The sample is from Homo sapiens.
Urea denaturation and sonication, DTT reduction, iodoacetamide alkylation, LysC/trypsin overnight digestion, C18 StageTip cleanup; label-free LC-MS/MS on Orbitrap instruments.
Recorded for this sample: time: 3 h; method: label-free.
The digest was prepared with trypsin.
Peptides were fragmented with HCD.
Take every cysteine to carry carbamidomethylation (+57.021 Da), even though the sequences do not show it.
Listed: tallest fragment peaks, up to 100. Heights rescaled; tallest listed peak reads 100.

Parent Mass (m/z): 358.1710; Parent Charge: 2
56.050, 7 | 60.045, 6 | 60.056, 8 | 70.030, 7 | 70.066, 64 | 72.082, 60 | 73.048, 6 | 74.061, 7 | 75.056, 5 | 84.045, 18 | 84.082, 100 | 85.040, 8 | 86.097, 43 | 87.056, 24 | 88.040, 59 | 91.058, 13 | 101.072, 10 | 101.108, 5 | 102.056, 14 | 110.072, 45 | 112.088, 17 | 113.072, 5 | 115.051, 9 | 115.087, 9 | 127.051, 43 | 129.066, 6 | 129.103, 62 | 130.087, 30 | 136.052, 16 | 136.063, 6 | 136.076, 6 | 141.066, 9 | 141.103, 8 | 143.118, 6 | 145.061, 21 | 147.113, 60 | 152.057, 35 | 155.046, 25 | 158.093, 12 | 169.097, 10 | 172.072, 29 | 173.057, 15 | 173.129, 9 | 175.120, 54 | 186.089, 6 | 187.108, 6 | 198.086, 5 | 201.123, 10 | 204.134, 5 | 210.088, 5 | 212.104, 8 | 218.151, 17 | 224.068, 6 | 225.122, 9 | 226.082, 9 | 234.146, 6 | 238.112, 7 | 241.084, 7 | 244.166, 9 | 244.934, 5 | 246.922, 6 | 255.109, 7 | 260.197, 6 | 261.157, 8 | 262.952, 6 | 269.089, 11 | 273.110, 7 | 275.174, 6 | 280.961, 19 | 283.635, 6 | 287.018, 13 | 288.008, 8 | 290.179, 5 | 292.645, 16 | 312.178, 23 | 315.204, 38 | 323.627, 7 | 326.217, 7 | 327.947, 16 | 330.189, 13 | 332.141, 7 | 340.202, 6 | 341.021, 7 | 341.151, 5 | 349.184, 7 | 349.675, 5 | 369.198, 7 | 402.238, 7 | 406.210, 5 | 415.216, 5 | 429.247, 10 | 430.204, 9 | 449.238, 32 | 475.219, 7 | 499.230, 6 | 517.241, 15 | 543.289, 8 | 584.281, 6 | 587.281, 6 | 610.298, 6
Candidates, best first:
1) DGNNPAK, near certain, 98%
PTMs: none
Chemical formula: C28H46N10O12
Calculated monoisotopic mass: 714.3297 Da
Bond coverage: 5 of 6
Protein: High mobility group nucleosome-binding domain-containing protein 4 (HMGN4, O00479)
Organism: Homo sapiens
Neutral mass: 714.327 Da
Order not shown by the fragments: D1-G2
Explained peaks: immonium P at 70.066 | immonium K-NH3 at 84.082 | immonium N at 87.056 | a1 at 88.040 | immonium K at 101.108 | y1-H2O at 129.103 | y1-NH3 at 130.087 | a2 at 145.061 | y1 at 147.113 | b2-H2O at 155.046 | b2 at 173.057 | y2-NH3 at 201.123 | y2 at 218.151 | b3-H2O at 269.089 | y3 at 315.204 | y4 at 429.247 | y5 at 543.289